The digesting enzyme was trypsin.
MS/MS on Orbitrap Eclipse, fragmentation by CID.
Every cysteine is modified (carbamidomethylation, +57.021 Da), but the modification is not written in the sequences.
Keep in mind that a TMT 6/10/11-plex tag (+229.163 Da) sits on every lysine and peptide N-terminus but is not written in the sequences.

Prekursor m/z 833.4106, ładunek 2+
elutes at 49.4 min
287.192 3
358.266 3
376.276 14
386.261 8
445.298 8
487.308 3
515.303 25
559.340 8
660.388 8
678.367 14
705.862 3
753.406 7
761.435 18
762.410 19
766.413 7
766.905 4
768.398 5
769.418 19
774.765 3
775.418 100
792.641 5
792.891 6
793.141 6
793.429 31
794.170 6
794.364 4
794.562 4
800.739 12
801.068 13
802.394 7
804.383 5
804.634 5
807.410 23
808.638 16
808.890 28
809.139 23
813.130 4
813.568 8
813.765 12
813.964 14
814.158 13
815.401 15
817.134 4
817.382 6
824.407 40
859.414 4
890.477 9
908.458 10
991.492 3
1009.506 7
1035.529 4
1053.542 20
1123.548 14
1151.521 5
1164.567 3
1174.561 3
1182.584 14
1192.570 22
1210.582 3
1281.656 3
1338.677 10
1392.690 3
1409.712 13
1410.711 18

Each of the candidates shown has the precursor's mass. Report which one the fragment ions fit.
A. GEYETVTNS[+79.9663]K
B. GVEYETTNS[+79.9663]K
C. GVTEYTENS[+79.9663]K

GVEYETTNS[+79.9663]K, labeled B.

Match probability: 0.99
Labelled peaks: 287.192 -> b1, 358.266 -> a2, 376.276 -> y1, 386.261 -> b2, 445.298 -> y2-H3PO4, 487.308 -> a3, 515.303 -> b3, 559.340 -> y3-H3PO4, 660.388 -> y4-H3PO4, 678.367 -> b4, 761.435 -> y5-H3PO4, 807.410 -> b5, 824.407 -> precursor-H2O++, 859.414 -> y5, 890.477 -> y6-H3PO4, 908.458 -> b6, 991.492 -> b7-H2O, 1009.506 -> b7, 1053.542 -> y7-H3PO4, 1123.548 -> b8, 1151.521 -> y7, 1182.584 -> y8-H3PO4, 1192.570 -> b9-H3PO4, 1281.656 -> y9-H3PO4